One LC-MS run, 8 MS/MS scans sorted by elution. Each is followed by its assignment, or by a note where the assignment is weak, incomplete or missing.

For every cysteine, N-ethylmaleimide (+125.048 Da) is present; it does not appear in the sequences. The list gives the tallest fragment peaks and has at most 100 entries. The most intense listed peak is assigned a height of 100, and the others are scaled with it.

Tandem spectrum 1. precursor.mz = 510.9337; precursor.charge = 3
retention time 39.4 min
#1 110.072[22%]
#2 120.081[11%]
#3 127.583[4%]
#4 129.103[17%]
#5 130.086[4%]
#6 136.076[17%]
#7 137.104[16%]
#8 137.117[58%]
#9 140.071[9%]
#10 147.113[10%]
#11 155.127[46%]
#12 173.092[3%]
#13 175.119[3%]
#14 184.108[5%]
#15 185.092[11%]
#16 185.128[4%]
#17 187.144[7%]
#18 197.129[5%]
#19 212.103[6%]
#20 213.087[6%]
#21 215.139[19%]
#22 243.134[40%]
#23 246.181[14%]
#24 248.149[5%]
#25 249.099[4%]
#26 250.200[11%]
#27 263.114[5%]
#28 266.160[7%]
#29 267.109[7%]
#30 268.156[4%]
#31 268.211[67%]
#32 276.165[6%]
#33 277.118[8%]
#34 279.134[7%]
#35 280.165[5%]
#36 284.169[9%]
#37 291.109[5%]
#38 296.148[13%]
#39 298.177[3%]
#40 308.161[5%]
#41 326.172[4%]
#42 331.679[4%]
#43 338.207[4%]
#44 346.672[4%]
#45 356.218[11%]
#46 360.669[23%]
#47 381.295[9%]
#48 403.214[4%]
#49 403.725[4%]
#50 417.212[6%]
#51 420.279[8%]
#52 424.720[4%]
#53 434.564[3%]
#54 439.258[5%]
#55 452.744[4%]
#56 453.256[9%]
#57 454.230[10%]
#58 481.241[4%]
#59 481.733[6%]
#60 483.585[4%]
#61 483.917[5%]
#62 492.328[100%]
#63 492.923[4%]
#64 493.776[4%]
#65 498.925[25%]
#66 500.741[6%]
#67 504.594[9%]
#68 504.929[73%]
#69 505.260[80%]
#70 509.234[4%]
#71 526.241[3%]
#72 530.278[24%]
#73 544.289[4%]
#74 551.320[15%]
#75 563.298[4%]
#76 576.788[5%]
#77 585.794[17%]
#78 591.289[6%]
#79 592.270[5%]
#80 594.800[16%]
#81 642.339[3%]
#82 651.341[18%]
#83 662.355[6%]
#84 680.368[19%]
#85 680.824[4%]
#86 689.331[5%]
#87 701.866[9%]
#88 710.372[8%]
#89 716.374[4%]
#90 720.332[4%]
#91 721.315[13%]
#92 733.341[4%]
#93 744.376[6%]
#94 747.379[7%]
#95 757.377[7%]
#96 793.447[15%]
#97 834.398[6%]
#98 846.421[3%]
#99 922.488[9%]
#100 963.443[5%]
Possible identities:
#1 QTIEHEIEMK[Label:13C(6)15N(2)]EK[Label:13C(6)15N(2)] [99%]
Elemental formula: C52[13C]12H107N13[15N]4O23S
Matched intensity: 57%
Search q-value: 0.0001
Protein: ATPase family AAA domain-containing protein 3A homolog (bor, Q9VEX6)
Neutral mass: 1529.779 Da
Peaks accounted for:
ion	m/z
precursor-NH3+++	505.260
precursor-H2O+++	504.929
y1-H2O	137.117
y1	155.127
int(IE)	243.134
y8++	530.278
b6-H2O++	360.669
imm H	110.072
y5	680.368
int(TI)	215.139
y10++	651.341
y9-H2O++	585.794
y9++	594.800
y6	793.447
y4	551.320
b5-H2O++	296.148
b6-NH3	721.315
b4-H2O	454.230
y2	284.169
y11++	701.866
y7	922.488
y3	420.279
y2-H2O	266.160
int(EH)	267.109
int(TI-CO)	187.144
b8-H2O++	481.733
b2-H2O	212.103
y4++	276.165
b5-H2O	591.289
b7-NH3	834.398
b2-NH3	213.087
b7-H2O++	417.212
y5-H2O	662.355
b8-NH3	963.443
b5-NH3	592.270
int(TI-H2O)	197.129
y5-H2O++	331.679
y7-H2O++	452.744
b6-H2O	720.332
int(TIEH)	481.241
b3-NH3	326.172
int(IEHE)	509.234
int(EH-H2O)	249.099
int(MK[Label:13C(6)15N(2)])	268.156
int(EMK[Label:13C(6)15N(2)]E)	526.241
y10+++	434.564
y10-H2O++	642.339

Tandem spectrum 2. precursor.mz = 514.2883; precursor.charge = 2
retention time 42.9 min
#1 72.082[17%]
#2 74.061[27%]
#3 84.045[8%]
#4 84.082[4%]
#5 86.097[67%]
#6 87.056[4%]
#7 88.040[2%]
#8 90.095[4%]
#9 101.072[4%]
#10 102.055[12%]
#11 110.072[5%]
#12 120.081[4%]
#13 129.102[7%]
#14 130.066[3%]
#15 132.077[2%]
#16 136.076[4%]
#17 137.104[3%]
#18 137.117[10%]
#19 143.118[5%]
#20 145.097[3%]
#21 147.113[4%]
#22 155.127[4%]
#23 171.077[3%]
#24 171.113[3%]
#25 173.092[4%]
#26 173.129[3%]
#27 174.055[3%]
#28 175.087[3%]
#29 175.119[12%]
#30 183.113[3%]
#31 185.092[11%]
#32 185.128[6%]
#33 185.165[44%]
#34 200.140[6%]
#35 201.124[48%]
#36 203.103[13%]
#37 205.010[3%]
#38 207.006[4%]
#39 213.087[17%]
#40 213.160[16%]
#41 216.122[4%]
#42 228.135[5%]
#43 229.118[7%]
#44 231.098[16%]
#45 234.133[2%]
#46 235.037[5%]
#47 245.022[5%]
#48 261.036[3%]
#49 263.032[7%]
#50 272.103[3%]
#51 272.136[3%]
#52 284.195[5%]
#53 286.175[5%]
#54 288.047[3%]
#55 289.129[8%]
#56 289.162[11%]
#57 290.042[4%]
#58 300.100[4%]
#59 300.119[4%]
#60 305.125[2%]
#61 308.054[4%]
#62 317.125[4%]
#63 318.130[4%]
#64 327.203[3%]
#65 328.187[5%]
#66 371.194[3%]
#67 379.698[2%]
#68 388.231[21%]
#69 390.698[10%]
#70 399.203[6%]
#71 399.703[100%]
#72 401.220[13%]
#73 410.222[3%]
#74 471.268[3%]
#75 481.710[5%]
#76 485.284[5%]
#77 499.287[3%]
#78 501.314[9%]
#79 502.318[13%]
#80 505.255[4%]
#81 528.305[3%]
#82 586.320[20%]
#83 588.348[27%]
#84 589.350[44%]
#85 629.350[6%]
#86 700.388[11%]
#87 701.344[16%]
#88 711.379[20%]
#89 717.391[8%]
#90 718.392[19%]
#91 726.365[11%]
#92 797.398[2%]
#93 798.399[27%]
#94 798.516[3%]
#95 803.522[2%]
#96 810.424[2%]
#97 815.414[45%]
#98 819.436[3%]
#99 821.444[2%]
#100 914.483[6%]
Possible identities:
#1 IVDATIETR[Label:13C(6)15N(4)] [90%]
Elemental formula: C37[13C]6H76N8[15N]4O16
Matched intensity: 29%
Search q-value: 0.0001
Neutral mass: 1026.562 Da
Peaks accounted for:
ion	m/z
imm L/I	86.097
y7	815.414
a2	185.165
imm T	74.061
imm V	72.082
b2	213.160
imm E	102.055
y6	700.388
imm E-H2O	84.045
y5	629.350
y7-H2O++	399.203
y1	185.128
y8	914.483
b3	328.187
y2	286.175
y4	528.305
imm D	88.040
y7-H2O	797.398

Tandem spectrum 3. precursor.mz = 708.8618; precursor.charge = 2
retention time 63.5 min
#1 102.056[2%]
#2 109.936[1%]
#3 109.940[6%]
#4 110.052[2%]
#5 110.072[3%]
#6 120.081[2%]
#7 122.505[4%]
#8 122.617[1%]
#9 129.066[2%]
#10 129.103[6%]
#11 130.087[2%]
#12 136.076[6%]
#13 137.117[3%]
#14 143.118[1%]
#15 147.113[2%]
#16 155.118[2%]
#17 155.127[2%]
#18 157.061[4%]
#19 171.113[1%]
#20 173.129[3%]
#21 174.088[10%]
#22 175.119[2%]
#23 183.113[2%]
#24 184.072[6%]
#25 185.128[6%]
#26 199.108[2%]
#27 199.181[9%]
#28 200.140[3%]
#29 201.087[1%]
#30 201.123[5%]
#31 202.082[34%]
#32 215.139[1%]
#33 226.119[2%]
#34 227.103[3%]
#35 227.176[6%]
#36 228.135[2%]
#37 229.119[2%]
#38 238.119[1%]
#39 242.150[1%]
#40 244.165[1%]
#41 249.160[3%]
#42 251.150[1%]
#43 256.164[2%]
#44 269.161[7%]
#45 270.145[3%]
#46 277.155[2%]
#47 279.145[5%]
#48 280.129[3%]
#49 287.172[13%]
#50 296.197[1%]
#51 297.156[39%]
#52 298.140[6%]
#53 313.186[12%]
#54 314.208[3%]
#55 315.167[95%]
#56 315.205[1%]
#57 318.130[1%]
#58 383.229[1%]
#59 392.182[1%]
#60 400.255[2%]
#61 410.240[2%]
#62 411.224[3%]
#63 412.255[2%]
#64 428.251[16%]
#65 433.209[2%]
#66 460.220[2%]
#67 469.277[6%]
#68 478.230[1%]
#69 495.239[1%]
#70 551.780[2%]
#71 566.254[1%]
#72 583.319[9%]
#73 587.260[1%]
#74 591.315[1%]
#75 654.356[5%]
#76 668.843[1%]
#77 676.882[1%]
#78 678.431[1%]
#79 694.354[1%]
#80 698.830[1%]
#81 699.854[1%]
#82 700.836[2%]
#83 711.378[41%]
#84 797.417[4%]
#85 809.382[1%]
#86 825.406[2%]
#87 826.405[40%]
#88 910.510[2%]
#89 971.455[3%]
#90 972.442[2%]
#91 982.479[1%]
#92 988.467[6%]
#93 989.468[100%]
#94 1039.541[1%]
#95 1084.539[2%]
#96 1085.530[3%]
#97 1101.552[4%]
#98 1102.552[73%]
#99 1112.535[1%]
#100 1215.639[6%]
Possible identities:
#1 NSIIYDGANGVGAR[Label:13C(6)15N(4)] [99%]
Elemental formula: C53[13C]6H95N15[15N]4O21
Matched intensity: 83%
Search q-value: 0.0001
Protein: Phosphoacetylglucosamine mutase (nst, Q9VTZ4)
Neutral mass: 1415.709 Da
Peaks accounted for:
ion	m/z
y10	989.468
b3	315.167
y11	1102.552
y8	711.378
y9	826.405
b3-H2O	297.156
b2	202.082
b4	428.251
a3	287.172
y3	313.186
a2	174.088
int(II-CO)	199.181
y6	583.319
y12	1215.639
b3-NH3	298.140
b2-H2O	184.072
y1	185.128
y5	469.277
int(II)	227.176
imm Y	136.076
y7	654.356
int(SI)	201.123
b4-NH3	411.224
y10-H2O	971.455
int(SI-CO)	173.129
int(IY-CO)	249.160
y11-NH3	1085.530
int(SII)	314.208
int(VGA)	228.135
y10-NH3	972.442
y11-H2O	1084.539
a4	400.255
int(IY)	277.155
y4	412.255
b4-H2O	410.240
y2	256.164
int(GA)	129.066
y11++	551.780
int(SI-H2O)	183.113
b5	591.315
int(IYD)	392.182
y10++	495.239
precursor-H2O++	699.854
y8-NH3	694.354
int(SII-H2O)	296.197
y9-NH3	809.382

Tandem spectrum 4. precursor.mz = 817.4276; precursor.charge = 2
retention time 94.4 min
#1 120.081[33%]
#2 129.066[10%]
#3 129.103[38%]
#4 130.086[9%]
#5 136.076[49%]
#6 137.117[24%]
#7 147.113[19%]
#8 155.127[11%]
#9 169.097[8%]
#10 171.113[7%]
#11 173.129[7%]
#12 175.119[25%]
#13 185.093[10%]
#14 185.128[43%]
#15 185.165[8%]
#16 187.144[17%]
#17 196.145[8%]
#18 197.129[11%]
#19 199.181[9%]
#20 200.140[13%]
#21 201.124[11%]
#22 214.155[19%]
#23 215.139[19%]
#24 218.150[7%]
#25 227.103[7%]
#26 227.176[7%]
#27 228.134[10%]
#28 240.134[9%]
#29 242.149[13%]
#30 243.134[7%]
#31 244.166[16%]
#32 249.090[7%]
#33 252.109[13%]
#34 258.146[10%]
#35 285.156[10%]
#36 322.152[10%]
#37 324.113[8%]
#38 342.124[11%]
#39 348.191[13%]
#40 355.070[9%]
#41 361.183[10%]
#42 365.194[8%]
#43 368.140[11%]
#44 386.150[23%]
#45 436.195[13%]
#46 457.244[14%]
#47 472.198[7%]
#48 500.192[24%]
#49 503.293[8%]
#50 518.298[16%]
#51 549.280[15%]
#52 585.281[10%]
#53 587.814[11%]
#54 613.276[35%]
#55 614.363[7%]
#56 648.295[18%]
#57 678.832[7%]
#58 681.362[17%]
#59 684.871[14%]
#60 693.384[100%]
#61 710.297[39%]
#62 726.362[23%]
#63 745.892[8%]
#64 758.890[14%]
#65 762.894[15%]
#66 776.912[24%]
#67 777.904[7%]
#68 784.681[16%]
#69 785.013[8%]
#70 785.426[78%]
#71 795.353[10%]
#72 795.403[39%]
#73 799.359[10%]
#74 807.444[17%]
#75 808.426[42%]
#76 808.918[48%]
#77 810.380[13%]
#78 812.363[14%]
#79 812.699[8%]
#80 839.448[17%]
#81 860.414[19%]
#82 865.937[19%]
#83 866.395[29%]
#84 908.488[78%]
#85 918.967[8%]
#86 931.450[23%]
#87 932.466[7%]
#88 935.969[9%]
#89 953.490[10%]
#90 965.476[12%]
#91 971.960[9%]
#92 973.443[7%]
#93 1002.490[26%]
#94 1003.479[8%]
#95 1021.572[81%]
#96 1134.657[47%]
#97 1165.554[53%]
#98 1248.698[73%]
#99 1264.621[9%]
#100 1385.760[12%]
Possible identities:
#1 M[Oxidation]THNLLLNYGLYR[Label:13C(6)15N(4)] [99%]
Elemental formula: C67[13C]6H114N16[15N]4O20S
Matched intensity: 54%
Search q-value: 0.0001
Neutral mass: 1632.841 Da
Peaks accounted for:
ion	m/z
y11++	693.384
y8	1021.572
precursor-CH4SO++	785.426
y7	908.488
y10	1248.698
imm Y	136.076
precursor-NH3++	808.918
y9	1134.657
y1	185.128
precursor-H2O++	808.426
y6	795.403
b5	613.276
b4	500.192
b6	726.362
b3	386.150
y5	681.362
b7	839.448
y4	518.298
b5-CH4SO	549.280
y11-NH3++	684.871
b4-CH4SO	436.195
int(HN)	252.109
y2	348.191
int(NL-CO)	200.140
y11	1385.760
b3-H2O	368.140
b2-CH4SO	185.093
a5	585.281
b8	953.490
b3-CH4SO	322.152
int(NL)	228.134
int(LL-CO)	199.181
int(HNL)	365.194
a4	472.198
int(LL)	227.176
int(GL)	171.113
b2	249.090

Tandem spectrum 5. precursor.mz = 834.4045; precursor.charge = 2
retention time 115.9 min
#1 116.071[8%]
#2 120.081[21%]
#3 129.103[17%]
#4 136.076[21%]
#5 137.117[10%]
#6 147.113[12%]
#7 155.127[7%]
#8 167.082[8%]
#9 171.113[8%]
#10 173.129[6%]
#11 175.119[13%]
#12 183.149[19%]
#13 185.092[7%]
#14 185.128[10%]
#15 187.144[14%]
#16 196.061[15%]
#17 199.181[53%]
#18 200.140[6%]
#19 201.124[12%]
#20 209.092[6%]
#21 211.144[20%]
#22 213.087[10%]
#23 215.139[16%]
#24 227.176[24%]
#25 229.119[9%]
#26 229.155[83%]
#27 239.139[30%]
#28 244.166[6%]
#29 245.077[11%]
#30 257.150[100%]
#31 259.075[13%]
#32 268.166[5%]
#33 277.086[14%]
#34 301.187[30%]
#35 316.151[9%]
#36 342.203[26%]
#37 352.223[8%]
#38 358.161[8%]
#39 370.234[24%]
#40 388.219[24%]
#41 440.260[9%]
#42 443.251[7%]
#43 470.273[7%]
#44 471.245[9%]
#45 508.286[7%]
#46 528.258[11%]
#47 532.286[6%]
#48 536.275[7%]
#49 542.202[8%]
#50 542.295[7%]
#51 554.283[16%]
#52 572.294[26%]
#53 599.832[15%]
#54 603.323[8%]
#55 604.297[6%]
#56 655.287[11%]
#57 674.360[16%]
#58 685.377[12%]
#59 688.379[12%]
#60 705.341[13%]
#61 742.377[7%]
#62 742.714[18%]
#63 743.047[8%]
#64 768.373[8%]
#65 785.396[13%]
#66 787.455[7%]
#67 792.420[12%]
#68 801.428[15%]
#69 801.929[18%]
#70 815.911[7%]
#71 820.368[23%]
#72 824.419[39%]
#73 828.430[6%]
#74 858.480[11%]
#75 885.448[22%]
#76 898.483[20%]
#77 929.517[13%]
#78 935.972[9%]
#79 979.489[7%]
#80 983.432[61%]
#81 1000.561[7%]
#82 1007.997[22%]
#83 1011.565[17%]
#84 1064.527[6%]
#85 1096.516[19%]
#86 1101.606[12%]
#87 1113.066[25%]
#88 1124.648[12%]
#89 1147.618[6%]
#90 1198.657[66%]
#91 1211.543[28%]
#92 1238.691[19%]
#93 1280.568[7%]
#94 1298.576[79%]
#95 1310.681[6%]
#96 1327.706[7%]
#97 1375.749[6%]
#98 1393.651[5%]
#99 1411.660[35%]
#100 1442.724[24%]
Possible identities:
#1 [Acetyl]-TLLSDIYDTSESPGK [50%]
#2 something unlisted [50%]
Neutral mass: 1666.794 Da
Peaks accounted for:
ion	m/z
b2	257.150
a2	229.155
y12	1298.576
y9	983.432
int(LL-CO)	199.181
y13	1411.660
b2-H2O	239.139
y3	301.187
y11	1211.543
b5	572.294
int(LL)	227.176
y4	388.219
b3	370.234
y8	820.368
imm Y	136.076
y10	1096.516
y1-H2O	129.103
b5-H2O	554.283
y7	705.341
y1	147.113
b6	685.377
int(LS)	201.124
int(DI)	229.119
int(LSD)	316.151
a1	116.071
int(SP-H2O)	167.082
b3-H2O	352.223
int(SP)	185.092
y6	604.297
int(LS-CO)	173.129
y13-H2O	1393.651

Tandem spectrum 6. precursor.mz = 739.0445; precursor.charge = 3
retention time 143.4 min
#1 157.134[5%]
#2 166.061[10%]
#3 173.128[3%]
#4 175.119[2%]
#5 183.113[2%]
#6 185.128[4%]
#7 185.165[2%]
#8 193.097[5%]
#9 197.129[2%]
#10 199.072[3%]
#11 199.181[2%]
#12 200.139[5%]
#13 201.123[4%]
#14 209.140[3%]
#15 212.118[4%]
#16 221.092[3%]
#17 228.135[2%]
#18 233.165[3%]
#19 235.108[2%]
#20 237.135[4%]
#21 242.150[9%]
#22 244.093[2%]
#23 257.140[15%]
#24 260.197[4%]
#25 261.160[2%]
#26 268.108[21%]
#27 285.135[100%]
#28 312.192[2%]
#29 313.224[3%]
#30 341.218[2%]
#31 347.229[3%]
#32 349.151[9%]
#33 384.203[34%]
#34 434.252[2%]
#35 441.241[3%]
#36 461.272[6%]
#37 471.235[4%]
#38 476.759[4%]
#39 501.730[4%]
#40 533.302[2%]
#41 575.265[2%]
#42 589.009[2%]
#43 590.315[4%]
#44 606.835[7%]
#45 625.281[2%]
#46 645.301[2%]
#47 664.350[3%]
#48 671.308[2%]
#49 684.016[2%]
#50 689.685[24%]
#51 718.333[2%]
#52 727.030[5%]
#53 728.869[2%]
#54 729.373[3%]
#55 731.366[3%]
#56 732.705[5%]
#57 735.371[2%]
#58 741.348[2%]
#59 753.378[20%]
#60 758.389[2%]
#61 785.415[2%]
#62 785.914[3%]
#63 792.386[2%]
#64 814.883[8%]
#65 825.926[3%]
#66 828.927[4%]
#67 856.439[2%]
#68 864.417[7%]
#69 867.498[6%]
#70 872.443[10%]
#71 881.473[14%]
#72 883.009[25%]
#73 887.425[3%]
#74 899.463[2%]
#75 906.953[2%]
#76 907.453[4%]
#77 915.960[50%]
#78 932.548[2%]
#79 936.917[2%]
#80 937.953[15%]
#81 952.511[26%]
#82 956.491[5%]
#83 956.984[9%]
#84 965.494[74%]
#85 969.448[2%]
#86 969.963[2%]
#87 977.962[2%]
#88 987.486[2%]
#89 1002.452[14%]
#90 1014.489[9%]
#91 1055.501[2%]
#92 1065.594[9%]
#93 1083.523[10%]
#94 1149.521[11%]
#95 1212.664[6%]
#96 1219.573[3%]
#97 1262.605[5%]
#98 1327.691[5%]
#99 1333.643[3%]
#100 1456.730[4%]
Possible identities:
#1 FHVSSSLEDFIAKYENSLK as its M+1 isotope [99%]
Elemental formula: C101H152N24O32
Matched intensity: 74%
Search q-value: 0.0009
Neutral mass: 2214.112 Da (M+1 peak)
Peaks accounted for:
ion	m/z
b2	285.135
y17++	965.494
y16++	915.960
b3	384.203
y8	952.511
y18+++	689.685
y6	753.378
a2	257.140
b9	1002.452
y7	881.473
b10	1149.521
y15++	872.443
y17-NH3++	956.984
y9	1065.594
y10++	606.835
y10	1212.664
y4	461.272
y11	1327.691
y17-H2O++	956.491
b11	1262.605
int(IA-CO)	157.134
int(AK)	200.139
precursor-H2O+++	732.705
y8++	476.759
y5	590.315
y14++	828.927
int(IA)	185.128
b9++	501.730
y16-NH3++	907.453
y12	1456.730
int(SL)	201.123
y2	260.197
b4	471.235
int(HV)	237.135
int(FI-CO)	233.165
int(IAK)	313.224
b8	887.425
y11++	664.350
b12	1333.643
y12++ isotope	729.373
y3	347.229
int(SL-CO)	173.128
int(HV-CO)	209.140
y7++	441.241
y13++ isotope	785.914
b13++	731.366
y12++	728.869
int(FI)	261.160
b7	758.389
b17-NH3++	969.448
y9++	533.302
b6	645.301
int(SL-H2O)	183.113
b10++	575.265
y16-H2O++	906.953
b17++	977.962
y6-H2O	735.371
y13++	785.415
int(EN)	244.093

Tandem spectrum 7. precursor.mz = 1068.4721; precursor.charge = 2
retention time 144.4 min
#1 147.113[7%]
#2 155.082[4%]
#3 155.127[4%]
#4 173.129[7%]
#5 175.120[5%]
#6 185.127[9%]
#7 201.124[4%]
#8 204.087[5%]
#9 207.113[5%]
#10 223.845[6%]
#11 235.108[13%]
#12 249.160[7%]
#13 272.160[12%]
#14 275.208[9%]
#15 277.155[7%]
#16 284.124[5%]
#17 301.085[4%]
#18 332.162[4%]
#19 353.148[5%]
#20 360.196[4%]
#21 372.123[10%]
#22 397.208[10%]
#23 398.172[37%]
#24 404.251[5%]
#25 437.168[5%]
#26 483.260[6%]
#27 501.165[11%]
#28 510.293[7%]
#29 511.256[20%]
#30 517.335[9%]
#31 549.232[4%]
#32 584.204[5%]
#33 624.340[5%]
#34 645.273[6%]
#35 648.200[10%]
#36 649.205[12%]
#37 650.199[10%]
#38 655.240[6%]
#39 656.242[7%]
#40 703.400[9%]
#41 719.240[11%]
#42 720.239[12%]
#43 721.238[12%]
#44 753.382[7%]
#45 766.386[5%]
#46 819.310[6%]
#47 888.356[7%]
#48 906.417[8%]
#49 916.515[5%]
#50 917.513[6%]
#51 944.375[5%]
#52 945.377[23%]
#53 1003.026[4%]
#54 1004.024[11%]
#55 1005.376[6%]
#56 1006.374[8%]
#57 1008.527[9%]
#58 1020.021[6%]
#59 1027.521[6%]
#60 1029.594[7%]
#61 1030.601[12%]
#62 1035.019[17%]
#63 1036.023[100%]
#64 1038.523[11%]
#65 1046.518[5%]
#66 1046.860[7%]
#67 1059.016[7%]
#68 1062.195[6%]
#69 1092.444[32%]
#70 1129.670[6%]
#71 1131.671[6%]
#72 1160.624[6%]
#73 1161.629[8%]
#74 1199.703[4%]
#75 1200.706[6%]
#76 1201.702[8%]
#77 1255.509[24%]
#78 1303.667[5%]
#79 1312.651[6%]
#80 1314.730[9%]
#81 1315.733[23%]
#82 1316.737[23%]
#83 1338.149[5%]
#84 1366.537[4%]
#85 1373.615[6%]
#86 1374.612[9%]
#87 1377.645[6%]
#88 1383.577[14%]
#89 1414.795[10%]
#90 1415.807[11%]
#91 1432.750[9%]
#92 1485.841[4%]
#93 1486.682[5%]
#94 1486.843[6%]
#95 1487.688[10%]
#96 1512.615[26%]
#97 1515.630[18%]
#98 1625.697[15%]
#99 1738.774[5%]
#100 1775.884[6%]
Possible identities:
#1 SFYIIEQYFGNEEEDSR[Label:13C(6)15N(4)] [90%]
Elemental formula: C89[13C]6H132N18[15N]4O34
Matched intensity: 27%
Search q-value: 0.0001
Protein: Importin subunit alpha (Kap-alpha1, O76521)
Neutral mass: 2134.930 Da
Peaks accounted for:
ion	m/z
b3	398.172
y9	1092.444
y12	1512.615
y10	1255.509
y8	945.377
b4	511.256
y13	1625.697
y11	1383.577
b2	235.108
y2	272.160
y1	185.127
y7	888.356
b6	753.382
y5	645.273
a4	483.260
a2	207.113
y14	1738.774
b5	624.340
y11-NH3	1366.537

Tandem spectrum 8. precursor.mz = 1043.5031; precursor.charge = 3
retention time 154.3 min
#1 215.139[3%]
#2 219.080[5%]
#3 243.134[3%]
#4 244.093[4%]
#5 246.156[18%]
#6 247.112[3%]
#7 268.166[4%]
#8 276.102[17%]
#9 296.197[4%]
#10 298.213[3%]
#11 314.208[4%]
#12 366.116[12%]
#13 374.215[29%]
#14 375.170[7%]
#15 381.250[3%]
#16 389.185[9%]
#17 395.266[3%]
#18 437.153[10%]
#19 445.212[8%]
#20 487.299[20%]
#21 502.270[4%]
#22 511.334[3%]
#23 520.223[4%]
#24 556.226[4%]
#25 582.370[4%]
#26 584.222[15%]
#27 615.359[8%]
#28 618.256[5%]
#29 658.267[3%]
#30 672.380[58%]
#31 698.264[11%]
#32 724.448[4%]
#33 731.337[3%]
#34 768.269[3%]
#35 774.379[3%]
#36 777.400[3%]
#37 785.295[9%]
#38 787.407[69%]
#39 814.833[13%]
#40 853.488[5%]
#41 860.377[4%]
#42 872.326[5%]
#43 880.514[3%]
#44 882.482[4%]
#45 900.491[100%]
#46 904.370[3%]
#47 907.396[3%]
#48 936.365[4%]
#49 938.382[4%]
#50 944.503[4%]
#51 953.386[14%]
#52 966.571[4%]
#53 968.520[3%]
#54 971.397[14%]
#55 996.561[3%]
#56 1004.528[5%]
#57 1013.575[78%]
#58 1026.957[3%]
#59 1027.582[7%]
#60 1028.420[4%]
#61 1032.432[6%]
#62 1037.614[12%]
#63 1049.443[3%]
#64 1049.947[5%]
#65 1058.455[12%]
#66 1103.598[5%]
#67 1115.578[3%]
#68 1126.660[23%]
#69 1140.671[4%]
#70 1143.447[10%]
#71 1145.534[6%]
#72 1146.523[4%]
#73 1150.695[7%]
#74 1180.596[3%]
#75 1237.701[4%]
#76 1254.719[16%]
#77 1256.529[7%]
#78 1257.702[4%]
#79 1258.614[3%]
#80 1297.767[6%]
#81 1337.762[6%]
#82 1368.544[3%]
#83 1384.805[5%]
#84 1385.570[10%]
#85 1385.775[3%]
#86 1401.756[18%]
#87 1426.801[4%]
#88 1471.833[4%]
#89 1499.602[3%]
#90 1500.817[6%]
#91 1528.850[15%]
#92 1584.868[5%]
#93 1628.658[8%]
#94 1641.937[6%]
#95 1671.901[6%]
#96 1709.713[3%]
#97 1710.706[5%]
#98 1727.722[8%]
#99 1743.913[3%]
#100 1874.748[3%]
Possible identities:
#1 M[Dioxidation]AMAFNSSVGDLENEVM[Oxidation]QLILDGQIQAR [60%]
#2 MAM[Dioxidation]AFNSSVGDLENEVM[Oxidation]QLILDGQIQAR [30%]
These differ only in where the modification sits.
Protein: COP9 signalosome complex subunit 1b (CSN1b, Q9VVU5)
Neutral mass: 3127.487 Da
Peaks accounted for (best match):
ion	m/z
y8	900.491
y9	1013.575
y7	787.407
y6	672.380
y3	374.215
y10	1126.660
y4	487.299
y12	1401.756
y2	246.156
int(M[Oxidation]Q)	276.102
y11	1254.719
b5	584.222
b9	971.397
b9-H2O	953.386
b3	366.116
b6	698.264
b4	437.153
b11	1143.447
b13	1385.570
b7	785.295
int(M[Oxidation]QL)	389.185
b15	1628.658
b16	1727.722
y5	615.359
b12	1256.529
int(VM[Oxidation]Q)	375.170
y13	1500.817
y12-CH4SO	1337.762
b16-NH3	1710.706
b8	872.326
y8-H2O	882.482
int(EN)	244.093
int(M[Oxidation]QLI)	502.270
a5	556.226
b10	1028.420
y11-NH3	1237.701
b13-NH3	1368.544
int(LE-CO)	215.139
int(LE)	243.134
b7-NH3	768.269
b17	1874.748
b16-H2O	1709.713
y15	1743.913
int(VM[Oxidation])	247.112

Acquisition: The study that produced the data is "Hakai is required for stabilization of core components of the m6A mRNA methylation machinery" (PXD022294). Sample origin: Drosophila melanogaster. Sample conditions: strain: S2R+; material: cells; silac mix: Hakai knockdown (heavy) vs lacZ control knockdown (light), forward. The sample was digested using trypsin. Instrument: Q Exactive Plus (fragmentation by HCD).